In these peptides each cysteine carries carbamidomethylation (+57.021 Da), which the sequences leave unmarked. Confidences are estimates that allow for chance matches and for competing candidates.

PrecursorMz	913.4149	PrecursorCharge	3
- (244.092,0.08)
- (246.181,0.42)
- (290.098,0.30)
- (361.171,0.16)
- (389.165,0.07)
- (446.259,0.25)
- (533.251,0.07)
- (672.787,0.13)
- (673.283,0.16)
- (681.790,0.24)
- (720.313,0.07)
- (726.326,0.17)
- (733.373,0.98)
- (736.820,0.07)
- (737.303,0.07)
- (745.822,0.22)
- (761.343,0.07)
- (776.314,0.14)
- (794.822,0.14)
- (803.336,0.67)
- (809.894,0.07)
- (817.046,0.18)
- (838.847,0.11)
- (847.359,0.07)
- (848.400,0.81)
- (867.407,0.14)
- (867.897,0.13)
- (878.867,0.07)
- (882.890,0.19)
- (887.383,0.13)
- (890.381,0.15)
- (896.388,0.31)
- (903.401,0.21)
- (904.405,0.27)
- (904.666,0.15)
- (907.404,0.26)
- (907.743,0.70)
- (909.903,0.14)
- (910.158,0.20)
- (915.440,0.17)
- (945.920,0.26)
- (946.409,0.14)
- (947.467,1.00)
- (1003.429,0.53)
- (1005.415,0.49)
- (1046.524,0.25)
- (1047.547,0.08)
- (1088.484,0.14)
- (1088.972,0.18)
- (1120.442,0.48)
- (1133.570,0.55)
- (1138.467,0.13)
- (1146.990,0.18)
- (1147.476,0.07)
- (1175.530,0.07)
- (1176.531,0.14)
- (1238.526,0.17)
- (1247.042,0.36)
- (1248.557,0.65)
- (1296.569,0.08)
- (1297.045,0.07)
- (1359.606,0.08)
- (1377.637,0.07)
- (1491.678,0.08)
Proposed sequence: SSDVTDREDDKNQDSVVN(+0.98)GTEAEVK
Assignment confidence: 99%
Also possible: nothing close
PTMs: deamidation on N18 | Precursor mass error: +2.4 ppm | Backbone bonds with an ion: 16 of 24 | Residues the ladder does not order: S1-D3, T5-R7, K11-N12, G19-E21, A22-E23
Fragment assignments:
ion	m/z
QD internal	244.092
y2	246.181
b3	290.098
a4	361.171
b4	389.165
y4	446.259
b12-H2O 2+	672.787
b12-NH3 2+	673.283
b12 2+	681.790
y7	733.373
b13-H2O 2+	736.820
b13-NH3 2+	737.303
b13 2+	745.822
b7	761.343
b14-NH3 2+	794.822
b14 2+	803.336
y15 2+	809.894
y22 3+	817.046
y8	848.400
y16 2+	867.407
b16-H2O 2+	887.383
b8	890.381
b16 2+	896.388
prec-H2O 3+	907.404
prec-NH3 3+	907.743
b17 2+	945.920
y9	947.467
b18 2+	1003.429
b9	1005.415
y10	1046.524
b10	1120.442
y11	1133.570
b21-NH3 2+	1138.467
b21 2+	1146.990
y21 2+	1175.530
b23-NH3 2+	1238.526
b23 2+	1247.042
b24 2+	1296.569
y13-NH3	1359.606

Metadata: The sample under study is from Homo sapiens. Which fragmentation method? HCD.